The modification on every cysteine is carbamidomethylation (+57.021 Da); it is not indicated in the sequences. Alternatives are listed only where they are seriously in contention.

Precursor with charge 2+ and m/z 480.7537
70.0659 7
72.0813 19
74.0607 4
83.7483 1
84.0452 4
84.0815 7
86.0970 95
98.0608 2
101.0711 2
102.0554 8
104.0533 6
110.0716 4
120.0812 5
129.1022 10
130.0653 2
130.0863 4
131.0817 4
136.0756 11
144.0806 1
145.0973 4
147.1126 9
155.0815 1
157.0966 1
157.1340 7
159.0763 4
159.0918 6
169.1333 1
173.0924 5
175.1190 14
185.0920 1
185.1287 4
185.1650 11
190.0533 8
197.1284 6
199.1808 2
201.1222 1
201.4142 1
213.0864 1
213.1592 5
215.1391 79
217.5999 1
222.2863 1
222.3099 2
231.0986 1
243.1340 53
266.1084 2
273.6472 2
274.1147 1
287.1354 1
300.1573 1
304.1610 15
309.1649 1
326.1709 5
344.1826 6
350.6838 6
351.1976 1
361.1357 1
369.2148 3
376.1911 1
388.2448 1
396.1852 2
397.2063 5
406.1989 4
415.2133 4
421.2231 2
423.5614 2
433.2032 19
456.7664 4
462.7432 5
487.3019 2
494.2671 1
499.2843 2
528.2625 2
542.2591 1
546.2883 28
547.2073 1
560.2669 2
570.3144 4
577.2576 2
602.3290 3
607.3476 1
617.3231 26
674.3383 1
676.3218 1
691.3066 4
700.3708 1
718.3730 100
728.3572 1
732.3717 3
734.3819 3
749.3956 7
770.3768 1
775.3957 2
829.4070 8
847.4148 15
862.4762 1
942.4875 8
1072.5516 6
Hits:
#1 LETAIEER	leaning, 70%
#2 IETAIEER	doubtful, 25%
Measured neutral mass: 959.493 Da
Identified fragments (best match):
- 74.0607: imm. T
- 84.0452: imm. E-H2O
- 86.0970: imm. L/I
- 102.0554: imm. E
- 145.0973: int TA-CO
- 155.0815: int TA-H2O
- 157.1340: int AI-CO
- 173.0924: int TA
- 175.1190: y1
- 185.1287: int AI
- 213.0864: int ET-H2O
- 215.1391: a2
- 231.0986: int ET
- 243.1340: b2
- 273.6472: y4^2
- 287.1354: y2-NH3
- 300.1573: y5-H2O^2
- 304.1610: y2
- 309.1649: y5^2
- 326.1709: b3-H2O
- 344.1826: b3
- 350.6838: y6-H2O^2
- 397.2063: b4-H2O
- 415.2133: b4
- 433.2032: y3
- 546.2883: y4
- 617.3231: y5
- 718.3730: y6
- 829.4070: y7-H2O
- 847.4148: y7

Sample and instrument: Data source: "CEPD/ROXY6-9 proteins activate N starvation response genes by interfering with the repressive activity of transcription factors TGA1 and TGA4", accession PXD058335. Taxonomy: Arabidopsis thaliana. Sample details: strain: Col-0; material: root; treatment: biotin 150 µM, 1 h; extract: streptavidin pull-down of biotinylated proteins. Protease used: trypsin. For these measurements the instrument was Q Exactive HF. Note that fragments of known charge are reported as if singly charged.